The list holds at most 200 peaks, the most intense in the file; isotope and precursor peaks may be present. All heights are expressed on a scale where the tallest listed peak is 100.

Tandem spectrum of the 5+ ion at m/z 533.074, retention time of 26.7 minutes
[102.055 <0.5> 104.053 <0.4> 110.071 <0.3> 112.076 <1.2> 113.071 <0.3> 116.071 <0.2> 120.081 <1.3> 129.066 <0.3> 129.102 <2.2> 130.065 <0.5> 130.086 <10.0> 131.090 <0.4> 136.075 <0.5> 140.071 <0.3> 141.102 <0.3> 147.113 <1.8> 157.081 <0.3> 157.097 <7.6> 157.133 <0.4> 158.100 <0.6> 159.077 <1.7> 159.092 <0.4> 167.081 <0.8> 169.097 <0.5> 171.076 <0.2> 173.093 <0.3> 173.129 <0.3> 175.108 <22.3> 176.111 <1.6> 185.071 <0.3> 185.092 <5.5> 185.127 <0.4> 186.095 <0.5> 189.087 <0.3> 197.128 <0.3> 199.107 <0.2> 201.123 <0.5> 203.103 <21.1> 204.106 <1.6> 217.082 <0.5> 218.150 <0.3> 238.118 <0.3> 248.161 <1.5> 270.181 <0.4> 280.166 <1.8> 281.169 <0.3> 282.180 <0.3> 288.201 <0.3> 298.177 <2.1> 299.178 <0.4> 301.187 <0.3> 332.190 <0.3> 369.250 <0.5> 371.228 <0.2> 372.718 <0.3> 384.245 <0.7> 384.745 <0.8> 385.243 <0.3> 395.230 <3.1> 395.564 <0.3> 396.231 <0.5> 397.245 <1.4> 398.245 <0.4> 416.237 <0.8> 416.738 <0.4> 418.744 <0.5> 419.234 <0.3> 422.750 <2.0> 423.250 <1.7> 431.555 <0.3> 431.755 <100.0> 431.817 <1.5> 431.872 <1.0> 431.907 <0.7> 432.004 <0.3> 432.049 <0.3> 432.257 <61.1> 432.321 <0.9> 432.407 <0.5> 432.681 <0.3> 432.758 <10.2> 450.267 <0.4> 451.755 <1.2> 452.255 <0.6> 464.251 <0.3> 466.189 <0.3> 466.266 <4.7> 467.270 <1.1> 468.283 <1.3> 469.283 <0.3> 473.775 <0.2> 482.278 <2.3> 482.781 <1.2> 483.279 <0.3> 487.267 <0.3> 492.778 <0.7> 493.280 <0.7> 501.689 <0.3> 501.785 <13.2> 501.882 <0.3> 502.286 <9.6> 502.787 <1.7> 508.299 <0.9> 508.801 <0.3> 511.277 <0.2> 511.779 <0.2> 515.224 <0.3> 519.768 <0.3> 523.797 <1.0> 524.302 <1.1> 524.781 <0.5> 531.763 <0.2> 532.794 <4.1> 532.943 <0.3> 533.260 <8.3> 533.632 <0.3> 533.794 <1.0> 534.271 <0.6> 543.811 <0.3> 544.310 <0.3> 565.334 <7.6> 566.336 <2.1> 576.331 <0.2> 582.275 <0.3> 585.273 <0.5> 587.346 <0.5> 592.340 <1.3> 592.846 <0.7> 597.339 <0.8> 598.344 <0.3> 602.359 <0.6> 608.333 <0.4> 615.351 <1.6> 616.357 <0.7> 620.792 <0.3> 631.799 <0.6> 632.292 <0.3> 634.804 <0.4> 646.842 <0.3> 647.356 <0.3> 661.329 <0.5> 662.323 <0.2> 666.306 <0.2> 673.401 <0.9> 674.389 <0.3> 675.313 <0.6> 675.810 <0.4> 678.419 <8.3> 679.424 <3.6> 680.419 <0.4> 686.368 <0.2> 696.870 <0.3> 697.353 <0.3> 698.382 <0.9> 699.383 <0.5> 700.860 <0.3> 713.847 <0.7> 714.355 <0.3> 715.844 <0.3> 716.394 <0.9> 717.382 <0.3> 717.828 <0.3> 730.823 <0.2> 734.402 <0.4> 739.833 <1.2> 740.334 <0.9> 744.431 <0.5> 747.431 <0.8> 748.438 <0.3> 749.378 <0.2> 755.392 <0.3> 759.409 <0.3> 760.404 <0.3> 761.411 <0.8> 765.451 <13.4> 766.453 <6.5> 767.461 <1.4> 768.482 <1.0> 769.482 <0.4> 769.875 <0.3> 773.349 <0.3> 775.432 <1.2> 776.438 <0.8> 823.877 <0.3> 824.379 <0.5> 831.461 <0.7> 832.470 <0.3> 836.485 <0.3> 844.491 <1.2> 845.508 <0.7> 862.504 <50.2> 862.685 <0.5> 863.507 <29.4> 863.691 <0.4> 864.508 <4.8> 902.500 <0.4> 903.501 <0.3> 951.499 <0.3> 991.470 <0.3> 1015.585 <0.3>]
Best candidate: TDAEAPHRPSTWEPALASAAEAVKR - low, 60%
Neutral mass: 2660.334 Da
Peak annotations: y(5) = 602.359; y(6) = 673.401; y(7) = 744.431; y(7)(2+) = 372.718; y(8) = 831.461; y(8)(2+) = 416.237; y(9) = 902.500; y(9)(2+) = 451.755; y(10) = 1015.585; y(10)(2+) = 508.299; y(11)(2+) = 543.811; y(12)(2+) = 592.340; y(12)(3+) = 395.230; y(18)(3+) = 647.356; b(2) = 217.082; b(11)(2+) = 582.275; b(12)(2+) = 675.313; b(13)(2+) = 739.833; b(15)(2+) = 823.877; b(12)-H2O(2+) = 666.306; b(13)-H2O(2+) = 730.823; a(2) = 189.087; imm(E) = 102.055; imm(H) = 110.071; imm(W) = 159.092; y(12)(3+) 13C = 395.564; y(8)(2+) 13C = 416.738; y(9)(2+) 13C = 452.255; y(10)(2+) 13C = 508.801; y(11)(2+) 13C = 544.310; y(12)(2+) 13C = 592.846; b(12)(2+) 13C = 675.810; b(13)(2+) 13C = 740.334; b(15)(2+) 13C = 824.379; y(8) 13C = 832.470; y(9) 13C = 903.501
Probably mixed in: TTPSIVAFTK, 2+, precursor 532.80. Ions: y(1) = 147.113; b(2) = 203.103; y(2) = 248.161; y(4) = 466.266; y(5) = 565.334; y(6) = 678.419; y(7) = 765.451; y(8) = 862.504

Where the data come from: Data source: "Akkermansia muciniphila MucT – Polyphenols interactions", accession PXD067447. Material from Akkermansia muciniphila ATCC BAA-835 was analysed. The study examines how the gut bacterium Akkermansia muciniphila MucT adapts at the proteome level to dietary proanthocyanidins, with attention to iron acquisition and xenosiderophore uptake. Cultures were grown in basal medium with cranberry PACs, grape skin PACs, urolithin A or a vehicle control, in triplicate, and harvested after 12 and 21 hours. Experimental condition: strain: MucT (ATCC BAA-835); material: cells; medium: basal medium; treatment: vehicle control; time: 21 h. Proteolysis: trypsin. Precursors were fragmented using HCD; instrument: Orbitrap Exploris 480.